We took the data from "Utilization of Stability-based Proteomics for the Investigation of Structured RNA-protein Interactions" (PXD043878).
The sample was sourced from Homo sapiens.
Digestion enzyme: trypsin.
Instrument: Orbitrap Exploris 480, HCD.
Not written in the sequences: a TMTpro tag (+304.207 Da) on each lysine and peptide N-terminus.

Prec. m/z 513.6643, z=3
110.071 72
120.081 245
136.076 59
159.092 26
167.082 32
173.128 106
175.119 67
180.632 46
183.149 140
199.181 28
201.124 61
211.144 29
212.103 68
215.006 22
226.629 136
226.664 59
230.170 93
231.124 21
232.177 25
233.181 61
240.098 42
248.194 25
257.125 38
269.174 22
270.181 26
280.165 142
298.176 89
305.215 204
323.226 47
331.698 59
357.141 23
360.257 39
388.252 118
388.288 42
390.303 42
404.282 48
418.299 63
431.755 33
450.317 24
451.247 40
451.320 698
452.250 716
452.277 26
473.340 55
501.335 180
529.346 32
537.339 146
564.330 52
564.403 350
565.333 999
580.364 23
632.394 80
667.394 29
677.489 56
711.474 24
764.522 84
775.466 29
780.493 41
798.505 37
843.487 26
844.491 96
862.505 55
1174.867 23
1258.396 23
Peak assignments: 451.320 y1+; 564.403 y2+; 677.489 y3+; 764.522 y4+; 452.250 b1+; 565.333 b2+; 775.466 b4+; 862.505 b5+; 501.335 b2-CH4SO+; 711.474 b4-CH4SO+; 798.505 b5-CH4SO+; 844.491 b5-H2O+; 537.339 a2+; 173.128 int LS-CO; 183.149 int LP-CO; 201.124 int LS; 211.144 int LP; 280.165 int PLS-H2O; 298.176 int PLS; 305.215 cleaved tag
Candidates:
1. M[Oxidation]LPLSLLK | 99%
Modifications: oxidation on M1
Formula: C59[13C]14H129N11[15N]4O17S
Theoretical neutral mass: 1537.9763 Da
Precursor mass error: -3.4 ppm
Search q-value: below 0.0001
From protein: U6 snRNA-associated Sm-like protein LSm4 (LSM4, Q9Y4Z0)
Taxon: Homo sapiens